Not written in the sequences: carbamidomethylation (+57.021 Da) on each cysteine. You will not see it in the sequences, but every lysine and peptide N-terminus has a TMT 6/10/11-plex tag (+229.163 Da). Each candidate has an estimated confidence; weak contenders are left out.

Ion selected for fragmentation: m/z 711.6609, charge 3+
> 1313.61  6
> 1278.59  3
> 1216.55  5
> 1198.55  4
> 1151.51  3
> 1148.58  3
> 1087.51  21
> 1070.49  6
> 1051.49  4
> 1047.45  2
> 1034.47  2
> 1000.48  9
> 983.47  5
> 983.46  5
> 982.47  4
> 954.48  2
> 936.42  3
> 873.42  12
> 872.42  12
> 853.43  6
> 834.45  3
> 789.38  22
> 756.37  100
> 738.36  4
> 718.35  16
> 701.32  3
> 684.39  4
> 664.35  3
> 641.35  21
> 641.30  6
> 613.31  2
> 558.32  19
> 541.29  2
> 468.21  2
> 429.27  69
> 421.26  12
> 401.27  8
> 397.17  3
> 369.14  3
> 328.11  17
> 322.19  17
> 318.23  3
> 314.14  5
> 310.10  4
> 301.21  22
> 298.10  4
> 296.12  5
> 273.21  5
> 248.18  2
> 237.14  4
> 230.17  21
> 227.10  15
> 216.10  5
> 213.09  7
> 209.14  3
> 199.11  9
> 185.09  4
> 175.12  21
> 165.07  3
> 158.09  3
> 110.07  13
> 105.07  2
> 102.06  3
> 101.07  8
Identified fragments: 175.12 y1+ +R, 322.19 y2+ +F, 421.26 y3+ +V, 558.32 y4+ +H, 718.35 y5+ +C, 789.38 y6+ +A, 936.42 y7+ +M[Oxidation], 1151.51 y9+ +SQ, 301.21 b1+ +A, 429.27 b2+ +Q, 641.35 b4+ +PD, 756.37 b5+ +D, 853.43 b6+ +P, 982.47 b7+ +E, 158.09 y1-NH3+, 541.29 y4-NH3+, 701.32 y5-NH3+, 872.42 y7-CH4SO+, 1000.48 y8-CH4SO+, 1047.45 y8-NH3+, 1087.51 y9-CH4SO+, 1216.55 y10-CH4SO+, 1313.61 y11-CH4SO+, 738.36 b5-H2O+, 1051.49 b8-H2O+, 273.21 a1+, 401.27 a2+, 954.48 a7+, 185.09 int(PD-CO), 199.11 int(PE-CO), 209.14 int(HV-CO), 213.09 int(PD), 216.10 int(SQ), 227.10 int(PE), 237.14 int(HV), 296.12 int(PES-H2O), 298.10 int(CH), 314.14 int(PES), 328.11 int(PDD), 369.14 int(ACH), 397.17 int(CHV), 468.21 int(ACHV), 101.07 immonium Q, 102.06 immonium E, 110.07 immonium H, 230.17 tag ion, 873.42 y7-CH4SO+ iso1
Top candidate: AQPDDPESQM[Oxidation]ACHVFR, secure
Mods: oxidation on M10 | Molecular formula: C86[13C]4H138N25[15N]O30S2 | Error: -0.4 ppm | Share of listed intensity explained: 91% | Bonds covered: 13 of 15 | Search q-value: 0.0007 | Taxon: Homo sapiens

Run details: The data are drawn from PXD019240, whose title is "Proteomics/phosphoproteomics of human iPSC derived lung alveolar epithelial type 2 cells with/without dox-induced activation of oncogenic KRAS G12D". The sample was prepared from Homo sapiens. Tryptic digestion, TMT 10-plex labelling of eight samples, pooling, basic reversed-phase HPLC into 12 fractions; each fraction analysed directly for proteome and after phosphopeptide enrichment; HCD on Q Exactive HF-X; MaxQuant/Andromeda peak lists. Experimental condition: strain: iPSC line with NKX2-1 GFP and SFTPC tdTomato reporters; material: iPSC-derived alveolar epithelial type 2 cells; genotype: doxycycline-inducible KRAS G12D in AAVS1; extract: whole proteome; tmt mix: doxycycline vs vehicle. Protease for the digest: trypsin. Acquired on Q Exactive HF-X. Fragment m/z values are singly charged equivalents where a charge could be assigned, and as recorded otherwise.